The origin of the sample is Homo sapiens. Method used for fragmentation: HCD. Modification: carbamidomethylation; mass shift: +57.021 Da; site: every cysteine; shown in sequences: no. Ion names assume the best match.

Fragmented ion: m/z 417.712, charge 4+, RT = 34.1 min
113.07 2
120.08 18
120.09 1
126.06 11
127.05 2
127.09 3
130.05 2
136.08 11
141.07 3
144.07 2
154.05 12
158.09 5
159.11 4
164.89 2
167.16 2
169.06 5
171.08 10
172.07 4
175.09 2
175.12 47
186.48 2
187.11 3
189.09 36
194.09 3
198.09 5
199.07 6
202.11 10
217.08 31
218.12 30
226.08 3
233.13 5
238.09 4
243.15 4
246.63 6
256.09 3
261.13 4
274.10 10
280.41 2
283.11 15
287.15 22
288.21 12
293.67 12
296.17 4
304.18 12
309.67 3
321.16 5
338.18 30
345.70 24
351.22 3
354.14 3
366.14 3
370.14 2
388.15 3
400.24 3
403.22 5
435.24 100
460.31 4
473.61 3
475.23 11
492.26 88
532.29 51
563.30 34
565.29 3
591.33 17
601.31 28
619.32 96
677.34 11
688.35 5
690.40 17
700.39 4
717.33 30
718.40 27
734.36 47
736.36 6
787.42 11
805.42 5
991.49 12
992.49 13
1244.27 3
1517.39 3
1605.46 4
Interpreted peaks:
mz,ion
175.12,y(1)
338.18,y(2)
435.24,y(3)
218.12,y(3)++
492.26,y(4)
246.63,y(4)++
563.30,y(5)
677.34,y(6)
734.36,y(7)
304.18,b(2)
532.29,b(4)
619.32,b(5)
718.40,b(6)
805.42,b(7)
403.22,b(7)++
991.49,b(9)
158.09,y(1)-NH3
321.16,y(2)-NH3
475.23,y(4)-NH3
717.33,y(7)-NH3
287.15,b(2)-NH3
400.24,b(3)-NH3
601.31,b(5)-H2O
700.39,b(6)-H2O
787.42,b(7)-H2O
591.33,a(5)
690.40,a(6)
159.11,SV-CO internal
172.07,GN internal
187.11,SV internal
189.09,SE-CO internal
199.07,SE-H2O internal
217.08,SE internal
233.13,PY-CO internal
256.09,SEG-H2O internal
261.13,PY internal
274.10,SEG internal
388.15,SEGN internal
120.08,imm(F)
136.08,imm(Y)
992.49,b(9) M+1
Sequence: FRIDSVSEGNAGPYR
Conf.: confident
Formula: C72H110N22O24; Share of listed intensity explained: 82%; Backbone bonds with an ion: 12 of 14; Measured neutral mass: 1666.819 Da; Residues whose order the peaks leave open: F1-R2, I3-D4